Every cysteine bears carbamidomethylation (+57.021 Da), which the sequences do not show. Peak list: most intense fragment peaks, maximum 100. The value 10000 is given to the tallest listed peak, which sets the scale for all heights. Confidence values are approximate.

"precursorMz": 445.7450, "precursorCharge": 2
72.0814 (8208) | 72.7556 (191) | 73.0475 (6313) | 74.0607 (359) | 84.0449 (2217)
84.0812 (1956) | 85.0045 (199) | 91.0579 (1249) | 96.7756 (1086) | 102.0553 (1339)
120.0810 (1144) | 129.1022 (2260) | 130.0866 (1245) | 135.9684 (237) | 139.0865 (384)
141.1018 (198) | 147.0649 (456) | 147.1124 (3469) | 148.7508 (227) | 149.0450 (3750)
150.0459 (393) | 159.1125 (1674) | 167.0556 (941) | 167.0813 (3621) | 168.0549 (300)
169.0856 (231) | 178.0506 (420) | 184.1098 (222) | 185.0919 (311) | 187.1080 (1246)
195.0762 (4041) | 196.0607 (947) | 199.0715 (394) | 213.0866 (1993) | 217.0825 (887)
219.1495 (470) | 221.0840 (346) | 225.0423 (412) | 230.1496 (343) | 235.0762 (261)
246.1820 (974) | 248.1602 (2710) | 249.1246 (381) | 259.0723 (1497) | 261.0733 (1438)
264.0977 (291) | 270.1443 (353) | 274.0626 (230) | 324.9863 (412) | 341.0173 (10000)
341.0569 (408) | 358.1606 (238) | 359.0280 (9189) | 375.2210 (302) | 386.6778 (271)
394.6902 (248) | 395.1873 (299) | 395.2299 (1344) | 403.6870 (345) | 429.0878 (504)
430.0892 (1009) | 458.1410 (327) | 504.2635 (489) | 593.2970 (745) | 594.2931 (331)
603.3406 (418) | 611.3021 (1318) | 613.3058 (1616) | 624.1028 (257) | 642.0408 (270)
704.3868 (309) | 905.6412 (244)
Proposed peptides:
* VSTVEEVK 99%
Mods: none | Protein match: Large ribosomal subunit protein uL10 (rplJ, P42923) | Location: 117-124 | Protein's organism: Bacillus subtilis | Neutral mass: 889.475 Da | Residues whose order the peaks leave open: V1-S2
Fragment assignments:
147.1124: y1
246.1820: y2
375.2210: y3
504.2635: y4
603.3406: y5
704.3868: y6
187.1080: b2
129.1022: y1-H2O
130.0866: y1-NH3
270.1443: b3-H2O
159.1125: a2
72.0814: Imm-V
74.0607: Imm-T
84.0449: Imm-E-H2O
84.0812: Imm-K-NH3
102.0553: Imm-E

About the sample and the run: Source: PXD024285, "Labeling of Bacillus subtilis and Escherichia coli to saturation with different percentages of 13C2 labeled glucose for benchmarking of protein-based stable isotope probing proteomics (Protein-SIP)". The study's record names Escherichia coli and Bacillus subtilis subsp. subtilis 6051-HGW. Proteins were proteolysed with trypsin. Fragmentation was carried out by HCD, with Q Exactive Plus as the instrument.